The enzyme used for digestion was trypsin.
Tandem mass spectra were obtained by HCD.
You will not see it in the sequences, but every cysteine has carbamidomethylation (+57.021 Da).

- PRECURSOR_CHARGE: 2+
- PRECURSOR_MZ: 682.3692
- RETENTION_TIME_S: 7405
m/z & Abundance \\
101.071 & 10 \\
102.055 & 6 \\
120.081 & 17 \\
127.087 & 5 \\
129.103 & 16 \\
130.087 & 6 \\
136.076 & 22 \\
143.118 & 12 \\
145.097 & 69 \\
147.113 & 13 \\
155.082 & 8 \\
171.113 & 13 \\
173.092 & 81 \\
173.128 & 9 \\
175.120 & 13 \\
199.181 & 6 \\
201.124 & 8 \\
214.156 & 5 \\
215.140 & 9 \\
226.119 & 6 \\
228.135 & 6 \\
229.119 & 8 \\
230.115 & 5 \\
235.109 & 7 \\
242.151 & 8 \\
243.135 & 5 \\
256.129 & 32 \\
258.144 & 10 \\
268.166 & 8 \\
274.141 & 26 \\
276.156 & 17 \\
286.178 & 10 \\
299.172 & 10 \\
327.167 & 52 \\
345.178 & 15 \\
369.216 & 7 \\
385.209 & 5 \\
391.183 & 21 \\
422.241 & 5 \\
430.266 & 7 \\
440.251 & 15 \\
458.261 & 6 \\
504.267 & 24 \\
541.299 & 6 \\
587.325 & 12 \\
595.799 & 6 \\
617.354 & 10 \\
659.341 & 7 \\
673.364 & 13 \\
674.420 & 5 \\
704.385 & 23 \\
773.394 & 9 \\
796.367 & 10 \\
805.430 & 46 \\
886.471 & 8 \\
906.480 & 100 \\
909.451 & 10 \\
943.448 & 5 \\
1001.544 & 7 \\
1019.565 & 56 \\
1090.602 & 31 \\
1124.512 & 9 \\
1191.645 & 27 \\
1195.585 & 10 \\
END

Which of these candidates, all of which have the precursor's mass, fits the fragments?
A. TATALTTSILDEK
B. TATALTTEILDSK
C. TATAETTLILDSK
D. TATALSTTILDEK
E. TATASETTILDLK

A fits best. Matched b and y ions: 15 for A, 11 for B, 7 for C, 13 for D and 7 for E.

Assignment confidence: 99%
Assignments: 147.113 (y1), 276.156 (y2), 391.183 (y3), 504.267 (y4), 617.354 (y5), 704.385 (y6), 805.430 (y7), 906.480 (y8), 1019.565 (y9), 1090.602 (y10), 1191.645 (y11), 173.092 (b2), 274.141 (b3), 345.178 (b4), 458.261 (b5), 129.103 (y1-18), 130.087 (y1-17), 258.144 (y2-18), 587.325 (y11-18^2), 155.082 (b2-18), 256.129 (b3-18), 327.167 (b4-18), 440.251 (b5-18), 541.299 (b6-18), 145.097 (a2), 430.266 (a5), 673.364 (precursor-18^2), 173.128 (internal-SI-28), 201.124 (internal-SI), 215.140 (internal-LT), 229.119 (internal-LD), 268.166 (internal-TAL-18), 286.178 (internal-TAL), 102.055 (imm. E)